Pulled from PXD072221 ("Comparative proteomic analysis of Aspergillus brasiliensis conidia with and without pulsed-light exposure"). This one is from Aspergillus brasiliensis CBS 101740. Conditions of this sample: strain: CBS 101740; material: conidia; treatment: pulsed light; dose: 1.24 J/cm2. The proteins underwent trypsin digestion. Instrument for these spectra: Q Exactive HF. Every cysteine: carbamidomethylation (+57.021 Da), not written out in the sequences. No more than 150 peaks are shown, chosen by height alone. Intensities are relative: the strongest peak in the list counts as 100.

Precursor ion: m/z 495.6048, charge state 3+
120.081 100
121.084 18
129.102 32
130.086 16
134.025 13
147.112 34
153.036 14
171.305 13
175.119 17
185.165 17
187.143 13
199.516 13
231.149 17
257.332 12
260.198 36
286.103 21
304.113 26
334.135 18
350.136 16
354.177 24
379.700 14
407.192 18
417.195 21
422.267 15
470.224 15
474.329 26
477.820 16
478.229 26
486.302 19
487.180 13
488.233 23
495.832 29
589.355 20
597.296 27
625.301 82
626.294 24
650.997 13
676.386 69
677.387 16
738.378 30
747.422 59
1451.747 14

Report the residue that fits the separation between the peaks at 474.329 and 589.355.
The distance between the peaks is 115.026, which fits the residue mass of aspartate (D), 115.027.

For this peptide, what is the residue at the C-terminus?
K, lysine.

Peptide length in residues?
The peptide is 13 residues long.

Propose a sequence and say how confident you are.
KYDAFLASDTLIK, confident

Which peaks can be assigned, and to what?
120.081 [imm. F], 625.301 [b5], 676.386 [y6], 747.422 [y7], 260.198 [y2], 147.112 [y1], 129.102 [y1-H2O], 738.378 [b6], 474.329 [y4], 304.113 [int(SDT)], 478.229 [b4], 417.195 [int(SDTL)], 286.103 [int(SDT-H2O)], 589.355 [y5], 121.084 [imm. F 13C], 407.192 [b3], 677.387 [y6 13C], 350.136 [int(YDA)], 130.086 [y1-NH3], 187.143 [y3^2+]

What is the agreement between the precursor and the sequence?
Compared with the calculated m/z (495.6047), the error amounts to +0.2 ppm.

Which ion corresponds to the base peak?
The identity of the m/z 120.081 peak is imm. F: the immonium ion of phenylalanine.

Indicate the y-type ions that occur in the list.
y1, y2, y3, y4, y5, y6 and y7.